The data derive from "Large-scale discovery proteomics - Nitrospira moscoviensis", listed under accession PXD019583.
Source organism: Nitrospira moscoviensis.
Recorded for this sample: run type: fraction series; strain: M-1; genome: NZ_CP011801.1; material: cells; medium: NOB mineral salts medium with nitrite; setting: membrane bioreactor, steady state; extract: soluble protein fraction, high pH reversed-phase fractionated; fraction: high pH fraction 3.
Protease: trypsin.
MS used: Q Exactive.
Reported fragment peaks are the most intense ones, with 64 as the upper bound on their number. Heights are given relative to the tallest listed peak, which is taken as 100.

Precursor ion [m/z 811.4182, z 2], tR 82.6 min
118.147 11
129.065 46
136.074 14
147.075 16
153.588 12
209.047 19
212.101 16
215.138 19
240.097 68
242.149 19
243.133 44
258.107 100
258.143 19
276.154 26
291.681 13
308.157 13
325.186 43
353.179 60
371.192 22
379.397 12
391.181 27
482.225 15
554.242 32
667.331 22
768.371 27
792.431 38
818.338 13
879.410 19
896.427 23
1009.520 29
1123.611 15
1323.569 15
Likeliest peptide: EQIEILQTLYDEK
Confidence: 0.99
Competing matches: nothing close
Modifications: none | Formula: C72H116N16O26 | Theoretical neutral mass: 1620.8247 Da | Precursor mass error: -1.7 ppm | Explained intensity: 68% | Backbone bonds with an ion: 9 of 12 | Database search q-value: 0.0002 | Observed mass: 1620.822 Da | Order not shown by the fragments: E1-Q2, E4-I5, E12-K13
Annotation:
258.107,b_2
240.097,b_2-H2O
353.179,b_3-H2O
243.133,IE internal
554.242,y_4
1009.520,y_8
391.181,y_3
768.371,y_6
276.154,y_2
896.427,y_7
371.192,b_3
667.331,y_5
879.410,y_7-NH3
242.149,QI internal
258.143,y_2-H2O
215.138,TL internal
482.225,b_4-H2O
136.074,imm. Y